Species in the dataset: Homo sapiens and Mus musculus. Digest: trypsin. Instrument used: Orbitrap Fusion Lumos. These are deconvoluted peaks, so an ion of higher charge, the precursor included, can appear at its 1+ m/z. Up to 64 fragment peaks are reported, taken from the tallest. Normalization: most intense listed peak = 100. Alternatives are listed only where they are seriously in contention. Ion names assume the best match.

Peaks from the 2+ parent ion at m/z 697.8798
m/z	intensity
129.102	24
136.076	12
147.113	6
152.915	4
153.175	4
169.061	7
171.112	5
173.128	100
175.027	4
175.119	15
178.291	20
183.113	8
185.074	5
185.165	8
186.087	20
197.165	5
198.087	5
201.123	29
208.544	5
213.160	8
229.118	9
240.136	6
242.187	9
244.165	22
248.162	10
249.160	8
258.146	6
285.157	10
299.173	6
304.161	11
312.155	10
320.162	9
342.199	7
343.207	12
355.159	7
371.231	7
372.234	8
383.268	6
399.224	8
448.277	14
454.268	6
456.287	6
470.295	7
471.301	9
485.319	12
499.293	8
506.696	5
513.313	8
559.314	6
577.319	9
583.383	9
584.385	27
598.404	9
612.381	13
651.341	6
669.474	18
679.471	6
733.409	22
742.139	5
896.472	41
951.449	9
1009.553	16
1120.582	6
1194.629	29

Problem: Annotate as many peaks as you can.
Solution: 147.11 [y1 +K]; 248.16 [y2 +T]; 448.28 [y4 +SL]; 577.32 [y5 +E]; 733.41 [y6 +K(fo)]; 896.47 [y7 +Y]; 1009.55 [y8 +L]; 1194.63 [y10 +GQ]; 201.12 [b2 +TV]; 258.15 [b3 +G]; 499.29 [b5 +QL]; 129.10 [y1-H2O]; 559.31 [y5-H2O]; 1120.58 [y9-NH3]; 183.11 [b2-H2O]; 240.14 [b3-H2O]; 173.13 [a2]; 186.09 [internal-GQ]; 285.16 [internal-VGQ]; 299.17 [internal-GQL]; 320.16 [internal-YK(fo)]; 136.08 [imm. Y]

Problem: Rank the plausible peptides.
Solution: TVGQLYK(fo)ESLTK (90%)

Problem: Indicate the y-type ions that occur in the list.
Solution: y1, y2, y4, y5, y6, y7, y8 and y10.

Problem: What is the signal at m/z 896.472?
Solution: Peak m/z 896.472 -> y7: the last 7 residues (YKESLTK), charge 1+.

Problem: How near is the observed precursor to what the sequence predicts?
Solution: We calculate m/z 697.8799, so the error is -0.2 ppm.

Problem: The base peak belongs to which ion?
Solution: Peak at m/z 173.128, assigned a2: the first 2 residues (TV), charge 1+, minus CO.